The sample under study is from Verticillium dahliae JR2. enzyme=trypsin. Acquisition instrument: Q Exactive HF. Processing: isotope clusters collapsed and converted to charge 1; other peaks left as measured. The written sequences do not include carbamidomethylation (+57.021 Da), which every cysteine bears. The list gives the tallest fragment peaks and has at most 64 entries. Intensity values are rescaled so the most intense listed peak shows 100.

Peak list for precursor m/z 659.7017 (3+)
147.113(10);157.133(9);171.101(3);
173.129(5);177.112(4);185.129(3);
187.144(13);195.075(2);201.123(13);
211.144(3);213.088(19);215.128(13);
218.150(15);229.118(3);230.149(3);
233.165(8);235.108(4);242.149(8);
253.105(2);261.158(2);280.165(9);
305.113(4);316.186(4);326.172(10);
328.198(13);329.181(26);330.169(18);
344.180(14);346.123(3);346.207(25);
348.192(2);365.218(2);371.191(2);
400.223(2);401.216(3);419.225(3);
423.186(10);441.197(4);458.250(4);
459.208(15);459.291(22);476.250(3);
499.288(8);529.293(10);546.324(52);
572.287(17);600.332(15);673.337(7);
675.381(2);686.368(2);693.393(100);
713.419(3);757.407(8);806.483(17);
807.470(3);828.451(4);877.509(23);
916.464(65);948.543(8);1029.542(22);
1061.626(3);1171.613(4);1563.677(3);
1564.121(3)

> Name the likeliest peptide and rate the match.
(+42.01)-STIDITKDLAALFSIQAK - confident, 99%

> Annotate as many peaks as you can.
mz,ion
147.113,y1
218.150,y2
346.207,y3
459.291,y4
230.149,y4++
546.324,y5
693.393,y6
806.483,y7
877.509,y8
948.543,y9
1061.626,y10
344.180,b3
459.208,b4
572.287,b5
673.337,b6
401.216,b7++
916.464,b8
1029.542,b9
1171.613,b11
201.123,y2-NH3
328.198,y3-H2O
329.181,y3-NH3
529.293,y5-NH3
675.381,y6-H2O
213.088,b2-H2O
326.172,b3-H2O
441.197,b4-H2O
316.186,a3
157.133,internal LA-CO
185.129,internal LA
229.118,internal ID
233.165,internal LF-CO
235.108,internal FS
242.149,internal IQ
261.158,internal LF
348.192,internal LFS
371.191,internal DLAA
419.225,internal ALFS
476.250,internal FSIQ

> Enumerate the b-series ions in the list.
b3, b4, b5, b6, b7, b8, b9 and b11.

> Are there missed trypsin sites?
Missed after K7; count 1.